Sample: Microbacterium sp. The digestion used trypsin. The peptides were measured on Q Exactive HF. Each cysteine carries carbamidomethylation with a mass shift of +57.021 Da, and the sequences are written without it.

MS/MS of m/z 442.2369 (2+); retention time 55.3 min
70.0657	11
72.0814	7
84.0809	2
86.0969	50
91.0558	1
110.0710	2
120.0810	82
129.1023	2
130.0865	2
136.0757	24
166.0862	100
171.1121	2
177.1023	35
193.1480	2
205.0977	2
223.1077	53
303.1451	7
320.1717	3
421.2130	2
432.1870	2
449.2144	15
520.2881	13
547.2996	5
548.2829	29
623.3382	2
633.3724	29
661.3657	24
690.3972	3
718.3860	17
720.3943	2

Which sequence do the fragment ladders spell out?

With a charge of 2+, the precursor at m/z 442.2369 amounts to 882.459 Da as a neutral molecule.

b series (read from the N-terminus; start 1.007, a proton):
b2 320.1717: +319.1644 = a gap consistent with R + Y
b3 449.2144: +129.0427 = E
b4 548.2829: +99.0685 = V
b5 661.3657: +113.0828 = L/I
b6 718.3860: +57.0203 = G
How far from the last b ion to MH+ minus water? 147.07 = F

That gives [319.1644]EVLGF; these steps do not settle the rest. Mass does not tell L from I, so L stands for either.

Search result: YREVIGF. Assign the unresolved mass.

YR weighs 319.164, for the gap of 319.1644.
The whole peptide comes to 882.460 Da, against 882.459 measured.

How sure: confident, 99%
Labelled peaks: 166.0862 is y1, 223.1077 is y2, 320.1717 is b2, 449.2144 is b3, 548.2829 is b4, 661.3657 is b5, 718.3860 is b6, 205.0977 is y2-H2O, 303.1451 is b2-NH3, 432.1870 is b3-NH3, 520.2881 is a4, 633.3724 is a5, 690.3972 is a6, 171.1121 is IG internal, 72.0814 is imm V, 86.0969 is imm L/I, 120.0810 is imm F, 136.0757 is imm Y